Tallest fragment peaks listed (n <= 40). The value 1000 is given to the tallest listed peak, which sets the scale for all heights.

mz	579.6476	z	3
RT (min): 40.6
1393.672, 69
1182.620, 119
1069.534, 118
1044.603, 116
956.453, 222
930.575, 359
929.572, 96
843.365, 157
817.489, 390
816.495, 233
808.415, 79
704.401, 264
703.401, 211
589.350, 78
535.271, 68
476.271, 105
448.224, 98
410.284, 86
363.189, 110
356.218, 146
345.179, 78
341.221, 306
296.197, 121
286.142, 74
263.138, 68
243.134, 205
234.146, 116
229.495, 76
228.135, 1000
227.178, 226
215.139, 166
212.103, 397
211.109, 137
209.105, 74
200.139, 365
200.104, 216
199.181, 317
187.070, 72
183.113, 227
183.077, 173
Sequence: AQELLLILEEHWDK
Chance of being right: 90%
Elemental formula: C80H125N19O24
Calculated monoisotopic mass: 1735.9145 Da
Precursor mass error: +3.7 ppm
Intensity explained: 16%
Cleavages seen: 6 of 13
Order taken from the database: A1-Q2, E3-L5, E9-H11, W12-K14
Fragment matches:
1393.672, 69 [?]
1182.620, 119 [y9]
1069.534, 118 [y8]
1044.603, 116 [?]
956.453, 222 [y7]
930.575, 359 [?]
929.572, 96 [?]
843.365, 157 [y6]
817.489, 390 [?]
816.495, 233 [?]
808.415, 79 [?]
704.401, 264 [?]
703.401, 211 [?]
589.350, 78 [?]
535.271, 68 [y8^2]
476.271, 105 [?]
448.224, 98 [y3]
410.284, 86 [?]
363.189, 110 [?]
356.218, 146 [?]
345.179, 78 [?]
341.221, 306 [?]
296.197, 121 [?]
286.142, 74 [?]
263.138, 68 [?]
243.134, 205 [?]
234.146, 116 [?]
229.495, 76 [?]
228.135, 1000 [?]
227.178, 226 [?]
215.139, 166 [?]
212.103, 397 [?]
211.109, 137 [?]
209.105, 74 [?]
200.139, 365 [?]
200.104, 216 [b2]
199.181, 317 [?]
187.070, 72 [?]
183.113, 227 [?]
183.077, 173 [b2-NH3]
Probably co-isolated: LNIINLLESK, 2+, precursor 578.85. Ions: 228.135 is b2; 234.146 is y2; 341.221 is b3; 363.189 is y3; 476.271 is y4; 703.401 is y6; 929.572 is y8

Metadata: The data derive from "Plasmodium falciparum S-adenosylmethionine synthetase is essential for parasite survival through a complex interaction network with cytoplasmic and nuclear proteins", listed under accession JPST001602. Conditions of this sample: organism: Plasmodium falciparum; strain: NF54; extract: streptavidin pull-down of biotinylated proteins; method: nanoLC-MS/MS Orbitrap Exploris 480 DDA positive mode. Digestion enzyme: trypsin. These are HCD spectra.